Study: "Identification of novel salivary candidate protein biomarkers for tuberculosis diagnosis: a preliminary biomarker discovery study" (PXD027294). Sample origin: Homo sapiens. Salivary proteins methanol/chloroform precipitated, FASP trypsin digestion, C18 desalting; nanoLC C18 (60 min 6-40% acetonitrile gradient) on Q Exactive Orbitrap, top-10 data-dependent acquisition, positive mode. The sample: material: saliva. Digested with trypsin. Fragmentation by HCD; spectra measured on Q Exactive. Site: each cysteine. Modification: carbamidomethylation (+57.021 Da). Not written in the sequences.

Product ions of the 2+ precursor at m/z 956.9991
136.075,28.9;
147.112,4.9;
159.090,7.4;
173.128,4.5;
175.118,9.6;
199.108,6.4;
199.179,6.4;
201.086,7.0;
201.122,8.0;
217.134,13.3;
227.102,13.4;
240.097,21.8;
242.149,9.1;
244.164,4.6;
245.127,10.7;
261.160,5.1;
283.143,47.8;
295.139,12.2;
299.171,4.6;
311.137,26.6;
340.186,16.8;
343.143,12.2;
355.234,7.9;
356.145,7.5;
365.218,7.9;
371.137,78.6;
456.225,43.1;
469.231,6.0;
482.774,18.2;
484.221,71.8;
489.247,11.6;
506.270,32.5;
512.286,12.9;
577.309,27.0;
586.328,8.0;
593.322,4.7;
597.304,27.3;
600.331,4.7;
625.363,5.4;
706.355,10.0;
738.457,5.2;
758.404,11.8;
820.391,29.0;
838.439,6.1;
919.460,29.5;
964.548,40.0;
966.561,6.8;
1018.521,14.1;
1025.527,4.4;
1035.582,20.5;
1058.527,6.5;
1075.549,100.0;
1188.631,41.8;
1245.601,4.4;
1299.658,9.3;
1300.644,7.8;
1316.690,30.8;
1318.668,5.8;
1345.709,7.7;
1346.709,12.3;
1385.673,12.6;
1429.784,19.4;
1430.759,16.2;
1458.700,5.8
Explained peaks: 175.118 y1 | 506.270 y4 | 577.309 y5 | 706.355 y6 | 820.391 y7 | 919.460 y8 | 1018.521 y9 | 1075.549 y10 | 1188.631 y11 | 1316.690 y12 | 1429.784 y13 | 240.097 b2 | 371.137 b3 | 484.221 b4 | 597.304 b5 | 838.439 b7 | 489.247 y4-NH3 | 1058.527 y10-NH3 | 1299.658 y12-NH3 | 1318.668 b12-H2O | 343.143 a3 | 456.225 a4 | 201.086 int EA | 217.134 int PF-CO | 242.149 int LQ | 245.127 int PF | 299.171 int QIG | 355.234 int ILQ
Candidates:
* (pyro)-QQMILQIGVVNEAPFSR | 99%
Mods: cyclisation to pyroglutamate on the N-terminus
Calculated monoisotopic mass: 1911.9877 Da
Error: -2.1 ppm
Explained intensity: 62%
From protein: Desmocollin-2 (DSC2, Q02487)
Protein positions: 429-445
Stretches of unproven order: Q1-Q2, P14-S16